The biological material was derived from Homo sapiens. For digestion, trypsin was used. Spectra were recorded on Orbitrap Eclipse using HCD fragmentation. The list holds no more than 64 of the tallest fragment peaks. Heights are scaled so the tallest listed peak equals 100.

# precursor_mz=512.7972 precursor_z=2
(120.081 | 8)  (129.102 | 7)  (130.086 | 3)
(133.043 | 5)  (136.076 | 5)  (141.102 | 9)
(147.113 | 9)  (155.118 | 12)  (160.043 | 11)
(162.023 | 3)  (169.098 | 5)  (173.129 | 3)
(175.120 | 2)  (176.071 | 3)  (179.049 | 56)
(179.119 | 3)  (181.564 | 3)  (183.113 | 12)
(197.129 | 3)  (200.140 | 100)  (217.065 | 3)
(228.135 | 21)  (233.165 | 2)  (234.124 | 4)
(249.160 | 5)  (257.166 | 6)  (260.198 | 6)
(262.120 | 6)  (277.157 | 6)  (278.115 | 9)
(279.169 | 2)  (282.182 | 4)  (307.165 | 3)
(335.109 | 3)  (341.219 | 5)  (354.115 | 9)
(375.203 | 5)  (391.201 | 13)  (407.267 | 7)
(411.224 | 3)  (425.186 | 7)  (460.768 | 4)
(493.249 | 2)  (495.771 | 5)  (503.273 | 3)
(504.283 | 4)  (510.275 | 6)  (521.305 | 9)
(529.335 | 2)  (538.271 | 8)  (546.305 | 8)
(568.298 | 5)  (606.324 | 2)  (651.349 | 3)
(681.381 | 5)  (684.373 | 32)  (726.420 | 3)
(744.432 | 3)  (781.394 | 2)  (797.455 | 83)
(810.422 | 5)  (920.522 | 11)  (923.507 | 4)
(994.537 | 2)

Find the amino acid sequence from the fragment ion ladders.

The precursor at m/z 512.7972, charge 2+, has a neutral mass of 1023.580 Da.

For the y series, read from the C-terminus and start from water plus a proton (19.018):
y1 147.113: +128.095 = K
y2 260.198: +113.085 = L/I
y3 407.267: +147.069 = F
y4 521.305: +114.038 = N
y5 684.373: +163.068 = Y
y6 797.455: +113.082 = L/I
Difference between MH+ and the last y ion: 227.13 = maybe A + R, or L/I + N, or Q + V; order not shown

Series: b; read from: N-terminus; start: a proton (1.007):
b2 228.135: +227.128 = maybe A + R, or L/I + N, or Q + V; order not shown
b3 341.219: +113.084 = L/I
b4 504.283: +163.064 = Y

Combined: {227.128}LYNFLK. These steps give only the mass of each gap. Mass does not tell L from I, so L stands for either.

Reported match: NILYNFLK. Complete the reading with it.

- NI: calculated 227.127, observed 227.128
Calculated mass 1023.575 Da; observed 1023.580 Da.

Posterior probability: 99%
Peak labels: y_1+ 147.113; y_2+ 260.198; y_3+ 407.267; y_4+ 521.305; y_5+ 684.373; y_6+ 797.455; b_2+ 228.135; b_3+ 341.219; b_4+ 504.283; y_1-H2O+ 129.102; y_1-NH3+ 130.086; a_2+ 200.140; int(NF-CO) 234.124; int(LY-CO) 249.160; int(NF) 262.120; int(LY) 277.157; int(YN) 278.115; int(NFL) 375.203; int(LYN) 391.201; int(YNF) 425.186; int(LYNF) 538.271; immonium F 120.081; immonium Y 136.076
Further peaks fit a co-eluting peptide: KISSIQSIVPALEIANAHR, charge 4, m/z 512.55; its peaks: y_1+ 175.120; b_5+ 529.335; y_5+ 568.298; y_6+ 681.381; b_7+ 744.432; y_7+ 810.422; y_8+ 923.507